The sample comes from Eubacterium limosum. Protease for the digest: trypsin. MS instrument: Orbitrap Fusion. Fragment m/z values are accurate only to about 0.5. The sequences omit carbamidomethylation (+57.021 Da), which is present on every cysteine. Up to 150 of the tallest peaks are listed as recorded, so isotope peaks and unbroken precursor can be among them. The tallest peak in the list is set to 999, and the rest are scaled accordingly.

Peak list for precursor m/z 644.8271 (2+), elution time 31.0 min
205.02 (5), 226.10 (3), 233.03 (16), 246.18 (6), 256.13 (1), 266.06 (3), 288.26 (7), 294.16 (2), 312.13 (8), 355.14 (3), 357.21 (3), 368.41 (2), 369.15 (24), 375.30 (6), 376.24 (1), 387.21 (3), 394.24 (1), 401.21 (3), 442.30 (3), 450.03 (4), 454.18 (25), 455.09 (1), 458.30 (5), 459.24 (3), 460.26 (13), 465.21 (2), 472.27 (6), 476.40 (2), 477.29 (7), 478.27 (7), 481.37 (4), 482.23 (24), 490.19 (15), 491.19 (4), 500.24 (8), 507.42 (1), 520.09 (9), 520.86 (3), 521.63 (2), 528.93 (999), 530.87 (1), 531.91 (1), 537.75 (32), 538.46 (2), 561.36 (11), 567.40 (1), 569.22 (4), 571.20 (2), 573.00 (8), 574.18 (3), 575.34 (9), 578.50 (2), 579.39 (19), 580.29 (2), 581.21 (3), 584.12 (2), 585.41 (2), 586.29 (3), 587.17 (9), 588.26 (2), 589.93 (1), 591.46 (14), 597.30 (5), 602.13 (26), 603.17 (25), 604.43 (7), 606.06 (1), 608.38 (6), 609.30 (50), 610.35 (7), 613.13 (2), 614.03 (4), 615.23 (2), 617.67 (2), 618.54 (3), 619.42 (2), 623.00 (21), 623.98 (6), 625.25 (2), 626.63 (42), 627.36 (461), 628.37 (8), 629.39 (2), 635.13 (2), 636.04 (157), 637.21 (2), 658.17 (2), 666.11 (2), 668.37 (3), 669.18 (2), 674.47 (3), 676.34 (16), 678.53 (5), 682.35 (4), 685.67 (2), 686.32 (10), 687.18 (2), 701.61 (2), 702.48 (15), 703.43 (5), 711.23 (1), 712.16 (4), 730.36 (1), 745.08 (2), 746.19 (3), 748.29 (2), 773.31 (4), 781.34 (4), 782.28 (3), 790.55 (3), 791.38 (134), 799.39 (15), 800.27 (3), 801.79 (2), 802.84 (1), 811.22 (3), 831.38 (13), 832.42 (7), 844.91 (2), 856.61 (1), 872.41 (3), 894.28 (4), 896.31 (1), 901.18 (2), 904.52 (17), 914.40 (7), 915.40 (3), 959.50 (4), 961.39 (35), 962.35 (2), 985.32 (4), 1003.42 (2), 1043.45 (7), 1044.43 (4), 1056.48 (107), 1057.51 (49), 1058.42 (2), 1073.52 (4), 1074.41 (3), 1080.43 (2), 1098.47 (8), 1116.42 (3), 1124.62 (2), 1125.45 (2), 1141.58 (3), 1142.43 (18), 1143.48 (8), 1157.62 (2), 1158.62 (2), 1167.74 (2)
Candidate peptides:
1) MTPQEVIDEVK (99%)
Molecular formula: C55H93N13O20S
Calculated mass: 1287.6381 Da
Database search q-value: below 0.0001
Protein's organism: Eubacterium limosum
Neutral mass: 1287.640 Da
Stretches of unproven order: M1-T2, P3-K11
Matched peaks:
- 1056.48: y9
- 528.93: y9++
- 636.04: parent-H2O++
- 1057.51: y9 iso1